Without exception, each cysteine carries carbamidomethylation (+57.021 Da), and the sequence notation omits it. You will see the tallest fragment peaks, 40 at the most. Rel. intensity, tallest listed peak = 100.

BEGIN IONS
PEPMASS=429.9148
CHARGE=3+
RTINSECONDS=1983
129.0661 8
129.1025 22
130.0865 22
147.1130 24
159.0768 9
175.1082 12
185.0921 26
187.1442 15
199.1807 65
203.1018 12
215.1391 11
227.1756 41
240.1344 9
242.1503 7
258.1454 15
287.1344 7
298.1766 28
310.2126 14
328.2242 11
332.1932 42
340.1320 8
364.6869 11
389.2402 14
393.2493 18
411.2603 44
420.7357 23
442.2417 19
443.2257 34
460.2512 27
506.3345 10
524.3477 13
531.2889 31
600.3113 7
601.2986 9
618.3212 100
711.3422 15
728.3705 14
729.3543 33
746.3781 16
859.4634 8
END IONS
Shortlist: {"LLTTLQSAQGQK": "99%"}
Modified residues: none
Formula: C55H98N16O19
Error: +2.4 ppm
Order not fixed by the main ion series: G10-Q11
Fragment matches: 129.1025: y(1)-H2O | 130.0865: y(1)-NH3 | 147.1130: y(1) | 159.0768: SA internal | 175.1082: TT-CO internal | 185.0921: TT-H2O internal | 187.1442: LT-CO internal | 199.1807: a(2) | 203.1018: TT internal | 215.1391: LT internal | 227.1756: b(2) | 242.1503: LQ internal | 258.1454: y(2)-NH3 | 287.1344: QSA internal | 310.2126: b(3)-H2O | 328.2242: b(3) | 332.1932: y(3) | 364.6869: y(7)-H2O++ | 411.2603: b(4)-H2O | 442.2417: y(4)-H2O | 443.2257: y(4)-NH3 | 460.2512: y(4) | 524.3477: b(5)-H2O | 531.2889: y(5) | 600.3113: y(6)-H2O | 601.2986: y(6)-NH3 | 618.3212: y(6) | 728.3705: y(7)-H2O | 729.3543: y(7)-NH3 | 746.3781: y(7) | 859.4634: y(8)

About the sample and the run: organism=Homo sapiens. Digestion of the proteins employed trypsin. Fragmentation | HCD.